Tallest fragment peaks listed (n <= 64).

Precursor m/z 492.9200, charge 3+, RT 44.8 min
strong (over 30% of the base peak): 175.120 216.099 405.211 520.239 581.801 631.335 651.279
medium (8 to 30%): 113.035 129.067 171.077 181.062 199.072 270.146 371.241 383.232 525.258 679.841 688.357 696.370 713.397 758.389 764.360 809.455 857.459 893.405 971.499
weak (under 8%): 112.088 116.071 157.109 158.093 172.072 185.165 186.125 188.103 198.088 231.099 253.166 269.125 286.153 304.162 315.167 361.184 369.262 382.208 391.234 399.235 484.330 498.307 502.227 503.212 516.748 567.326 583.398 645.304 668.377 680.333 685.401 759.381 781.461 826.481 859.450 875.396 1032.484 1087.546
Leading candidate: TNVIREIMDTER (99%)
Mods: none
Monoisotopic mass: 1475.7402 Da
Mass error: -1.4 ppm
Share of listed intensity explained: 75%
Protein's organism: Homo sapiens
Order not fixed by the main ion series: none
Peaks accounted for: imm R-NH3 at 112.088 | y1-H2O at 157.109 | y1-NH3 at 158.093 | y1 at 175.120 | a2 at 188.103 | b2-H2O at 198.088 | b2-NH3 at 199.072 | b2 at 216.099 | TE internal at 231.099 | y2-H2O at 286.153 | y2 at 304.162 | b3 at 315.167 | VIR internal at 369.262 | IRE internal at 399.235 | y3 at 405.211 | VIRE internal at 498.307 | y4-H2O at 502.227 | y4-NH3 at 503.212 | y8-NH3++ at 516.748 | y4 at 520.239 | y8++ at 525.258 | b5-NH3 at 567.326 | y9++ at 581.801 | y10++ at 631.335 | y5 at 651.279 | y11-NH3++ at 679.841 | a6 at 685.401 | y11++ at 688.357 | b6-NH3 at 696.370 | b6 at 713.397 | y6 at 764.360 | b7-NH3 at 809.455 | b7 at 826.481 | y7-H2O at 875.396 | y7 at 893.405 | y8-NH3 at 1032.484

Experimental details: The sample originates from Homo sapiens. For digestion, trypsin was used. Fragmentation by HCD.